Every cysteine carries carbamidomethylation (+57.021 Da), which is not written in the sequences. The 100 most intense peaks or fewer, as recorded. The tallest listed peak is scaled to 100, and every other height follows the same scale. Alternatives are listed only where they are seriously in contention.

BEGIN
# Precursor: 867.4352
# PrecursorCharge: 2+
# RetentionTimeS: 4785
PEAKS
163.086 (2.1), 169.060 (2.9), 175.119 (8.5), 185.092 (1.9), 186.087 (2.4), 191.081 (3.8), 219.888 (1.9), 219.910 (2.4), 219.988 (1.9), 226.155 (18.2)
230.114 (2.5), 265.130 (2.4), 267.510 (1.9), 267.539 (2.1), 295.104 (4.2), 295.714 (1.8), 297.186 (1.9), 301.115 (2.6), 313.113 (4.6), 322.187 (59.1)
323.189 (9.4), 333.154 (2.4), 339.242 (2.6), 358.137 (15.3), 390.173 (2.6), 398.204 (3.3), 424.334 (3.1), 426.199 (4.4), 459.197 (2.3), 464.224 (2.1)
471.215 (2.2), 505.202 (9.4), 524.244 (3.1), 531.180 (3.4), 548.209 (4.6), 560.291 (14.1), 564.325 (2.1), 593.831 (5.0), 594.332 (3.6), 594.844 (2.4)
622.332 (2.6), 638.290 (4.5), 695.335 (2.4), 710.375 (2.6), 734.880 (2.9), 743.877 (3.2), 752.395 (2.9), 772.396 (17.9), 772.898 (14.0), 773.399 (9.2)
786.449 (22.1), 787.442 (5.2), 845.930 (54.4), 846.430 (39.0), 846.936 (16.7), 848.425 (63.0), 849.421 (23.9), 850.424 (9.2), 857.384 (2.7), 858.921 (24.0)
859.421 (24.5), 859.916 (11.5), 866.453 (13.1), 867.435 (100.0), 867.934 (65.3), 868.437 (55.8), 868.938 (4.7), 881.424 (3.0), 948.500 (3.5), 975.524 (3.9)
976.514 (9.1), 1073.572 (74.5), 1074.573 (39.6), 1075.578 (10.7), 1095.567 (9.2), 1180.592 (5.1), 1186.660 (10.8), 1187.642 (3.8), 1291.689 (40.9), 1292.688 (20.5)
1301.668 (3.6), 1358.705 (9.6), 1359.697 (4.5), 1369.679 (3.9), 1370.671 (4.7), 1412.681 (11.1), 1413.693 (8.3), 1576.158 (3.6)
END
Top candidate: (carb)-FGQGDLPKPINSDFR (confident)
Mods: carbamylation on the N-terminus; Calculated mass: 1732.8533 Da; Bonds covered: 10 of 14; From protein: E3 SUMO-protein ligase RanBP2 (RANBP2, P49792); Protein's organism: Homo sapiens; Observed mass: 1732.856 Da; Order taken from the database: G2-Q3, G4-D5, P9-I10, S12-D13
Marked peaks: 163.086 is a1 | 175.119 is y1 | 186.087 is int(GQ) | 191.081 is b1 | 226.155 is int(PK) | 301.115 is int(QGD) | 322.187 is y2 | 323.189 is y2 iso1 | 358.137 is int(GQGD) | 524.244 is y4 | 531.180 is b5-NH3 | 548.209 is b5 | 593.831 is y10²⁺ | 594.332 is y10²⁺ iso1 | 638.290 is y5 | 734.880 is y13-H2O²⁺ | 772.396 is y14²⁺ | 772.898 is y14²⁺ iso1 | 773.399 is y14²⁺ iso2 | 848.425 is y7 | 849.421 is y7 iso1 | 850.424 is y7 iso2 | 858.921 is precursor-NH3²⁺ | 859.421 is precursor-NH3²⁺ iso1 | 859.916 is precursor-NH3²⁺ iso2 | 867.435 is precursor²⁺ | 867.934 is precursor²⁺ iso1 | 868.437 is precursor²⁺ iso2 | 868.938 is precursor²⁺ iso3 | 976.514 is y8 | 1073.572 is y9 | 1074.573 is y9 iso1 | 1075.578 is y9 iso2 | 1186.660 is y10 | 1358.705 is y12 | 1359.697 is y12 iso1 | 1412.681 is b13 | 1413.693 is b13 iso1

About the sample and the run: The sample is from Homo sapiens. Recorded for this sample: strain: NB4; material: cells; medium: RPMI-1640; method: label-free nanoLC-MS/MS, Q Exactive, Top10 HCD. For digestion, trypsin was used. Fragmentation was carried out by HCD.